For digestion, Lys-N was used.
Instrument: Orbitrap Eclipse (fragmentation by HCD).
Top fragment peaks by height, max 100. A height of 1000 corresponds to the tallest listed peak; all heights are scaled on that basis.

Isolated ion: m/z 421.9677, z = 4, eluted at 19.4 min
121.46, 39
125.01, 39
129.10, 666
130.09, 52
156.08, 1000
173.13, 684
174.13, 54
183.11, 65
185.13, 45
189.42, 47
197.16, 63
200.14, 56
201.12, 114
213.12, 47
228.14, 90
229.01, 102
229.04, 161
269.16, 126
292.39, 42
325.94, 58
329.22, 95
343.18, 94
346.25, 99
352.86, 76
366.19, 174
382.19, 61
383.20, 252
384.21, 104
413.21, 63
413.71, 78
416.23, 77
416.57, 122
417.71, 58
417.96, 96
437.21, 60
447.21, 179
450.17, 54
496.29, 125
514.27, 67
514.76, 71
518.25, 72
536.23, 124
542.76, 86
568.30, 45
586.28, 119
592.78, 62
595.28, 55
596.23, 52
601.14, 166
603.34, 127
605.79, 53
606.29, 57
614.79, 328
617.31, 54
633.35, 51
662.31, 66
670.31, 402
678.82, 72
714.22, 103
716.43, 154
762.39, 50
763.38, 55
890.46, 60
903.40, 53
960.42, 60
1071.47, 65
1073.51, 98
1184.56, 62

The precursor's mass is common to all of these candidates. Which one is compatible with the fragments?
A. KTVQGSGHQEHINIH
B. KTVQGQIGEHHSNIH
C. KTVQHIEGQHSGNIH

A (KTVQGSGHQEHINIH).

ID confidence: confident, 99%
Fragment annotation: 156.08 = y1; 269.16 = y2; 383.20 = y3; 496.29 = y4; 633.35 = y5; 762.39 = y6; 890.46 = y7; 343.18 = y8+++; 542.76 = y9++; 586.28 = y10++; 614.79 = y11++; 678.82 = y12++; 329.22 = b3; 595.28 = b11++; 437.21 = y7-NH3++; 605.79 = y11-H2O++; 606.29 = y11-NH3++; 670.31 = y12-NH3++; 213.12 = b2-NH3; 518.25 = b10-NH3++; 417.71 = prec-NH3++++; 417.96 = prec-NH3++++ isotope